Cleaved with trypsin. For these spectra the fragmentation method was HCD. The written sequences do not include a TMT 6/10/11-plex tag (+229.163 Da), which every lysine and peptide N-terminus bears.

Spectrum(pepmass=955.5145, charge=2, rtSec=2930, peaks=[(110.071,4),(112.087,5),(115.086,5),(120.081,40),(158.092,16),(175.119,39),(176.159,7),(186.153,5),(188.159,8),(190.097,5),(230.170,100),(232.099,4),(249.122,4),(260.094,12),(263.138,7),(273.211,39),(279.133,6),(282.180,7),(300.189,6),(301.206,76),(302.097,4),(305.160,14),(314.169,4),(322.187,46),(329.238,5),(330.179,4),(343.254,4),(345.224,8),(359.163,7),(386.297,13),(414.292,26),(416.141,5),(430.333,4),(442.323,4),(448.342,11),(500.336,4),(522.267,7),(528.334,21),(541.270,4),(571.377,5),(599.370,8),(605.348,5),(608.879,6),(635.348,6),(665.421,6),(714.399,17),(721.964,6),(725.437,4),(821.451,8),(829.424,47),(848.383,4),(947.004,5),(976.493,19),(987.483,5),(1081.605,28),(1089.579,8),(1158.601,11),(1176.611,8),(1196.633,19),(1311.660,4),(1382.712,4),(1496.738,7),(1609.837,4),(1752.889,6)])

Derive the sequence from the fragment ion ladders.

The precursor m/z of 955.5145 at charge 2+ translates to a neutral mass of 1909.014 Da.

In the y series, reading runs from the C-terminus and begins at water plus a proton (19.018):
y1 175.119: +156.101 = R
y2 322.187: +147.068 = F
y4 522.267: +200.080 = possibly A + E, or C + P
y5 635.348: +113.081 = L/I
y7 821.451: +186.103 = possibly S + V
y9 1081.605: +260.154 = possibly F + L/I
y10 1196.633: +115.028 = D
y11 1311.660: +115.027 = D
y13 1496.738: +185.078 = possibly A + N, or G + Q
Intact peptide (MH+) less the final y ion: 413.28 = possibly A + L/I, after taking off the terminal +229.16

b fragments, read from the N-terminus, starting with one proton (1.007):
b1 301.206: +300.199 = A with the terminal +229.16
b2 414.292: +113.086 = L/I
b3 528.334: +114.042 = N
b4 599.370: +71.036 = A
b5 714.399: +115.029 = D
b6 829.424: +115.025 = D
b7 976.493: +147.069 = F
b8 1089.579: +113.086 = L/I
b9 1176.611: +87.032 = S

Between the cleavages of b 1176.611 and y 635.348, by the precursor mass: 99.07 = V

Reading, N- to C-terminus: ALNADDFLSVL{200.080}FR (unresolved stretches are given as masses). L stands for leucine or isoleucine, which have the same mass.

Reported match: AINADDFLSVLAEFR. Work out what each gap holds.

AE weighs 200.080, for the gap of 200.080.
The whole peptide comes to 1909.015 Da, against 1909.014 measured.

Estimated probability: 90%
Marked peaks:
| m/z | ion |
|---|---|
| 112.087 | imm(R-NH3) |
| 120.081 | imm(F) |
| 158.092 | y1-NH3 |
| 175.119 | y1 |
| 230.170 | tag ion |
| 273.211 | a1 |
| 301.206 | b1 |
| 302.097 | internal-ADD |
| 305.160 | y2-NH3 |
| 314.169 | internal-LAE |
| 322.187 | y2 |
| 386.297 | a2 |
| 414.292 | b2 |
| 416.141 | internal-NADD |
| 500.336 | a3 |
| 522.267 | y4 |
| 528.334 | b3 |
| 571.377 | a4 |
| 599.370 | b4 |
| 635.348 | y5 |
| 714.399 | b5 |
| 821.451 | y7 |
| 829.424 | b6 |
| 947.004 | p-NH3^2+ |
| 976.493 | b7 |
| 1081.605 | y9 |
| 1089.579 | b8 |
| 1158.601 | b9-H2O |
| 1176.611 | b9 |
| 1196.633 | y10 |
| 1311.660 | y11 |
| 1496.738 | y13 |